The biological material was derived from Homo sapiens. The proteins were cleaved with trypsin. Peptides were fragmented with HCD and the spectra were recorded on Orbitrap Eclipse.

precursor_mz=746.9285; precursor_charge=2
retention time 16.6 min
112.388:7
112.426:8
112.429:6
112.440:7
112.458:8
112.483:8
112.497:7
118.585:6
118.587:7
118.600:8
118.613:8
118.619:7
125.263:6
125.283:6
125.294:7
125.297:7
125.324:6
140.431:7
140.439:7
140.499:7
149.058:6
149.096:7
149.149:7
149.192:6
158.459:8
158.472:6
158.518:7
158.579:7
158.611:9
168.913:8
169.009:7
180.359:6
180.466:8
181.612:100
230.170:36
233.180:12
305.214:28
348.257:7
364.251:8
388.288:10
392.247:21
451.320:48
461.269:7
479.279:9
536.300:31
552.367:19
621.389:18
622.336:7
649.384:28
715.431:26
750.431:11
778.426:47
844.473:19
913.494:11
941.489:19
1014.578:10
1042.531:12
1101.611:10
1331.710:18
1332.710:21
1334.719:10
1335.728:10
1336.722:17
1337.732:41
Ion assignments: 305.214 whole tag; 364.251 a1+; 392.247 b1+; 451.320 y1+; 461.269 b2-H2O+; 479.279 b2+; 536.300 b3+; 552.367 y2+; 621.389 a4+; 649.384 b4+; 715.431 y3+; 750.431 a5+; 778.426 b5+; 844.473 y4+; 913.494 a6+; 941.489 b6+; 1014.578 y6+; 1042.531 b7+; 1101.611 y7+
Match: (+304.21)-SSGIEYTK(+304.21) - near certain, 99%
Modifications: a TMTpro tag on the N-terminus and a TMTpro tag on K8
Calculated monoisotopic mass: 1491.8430 Da
Precursor mass error: -0.4 ppm
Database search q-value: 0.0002
Protein: Little elongation complex subunit 1 (ICE1, Q9Y2F5)
Observed mass: 1491.842 Da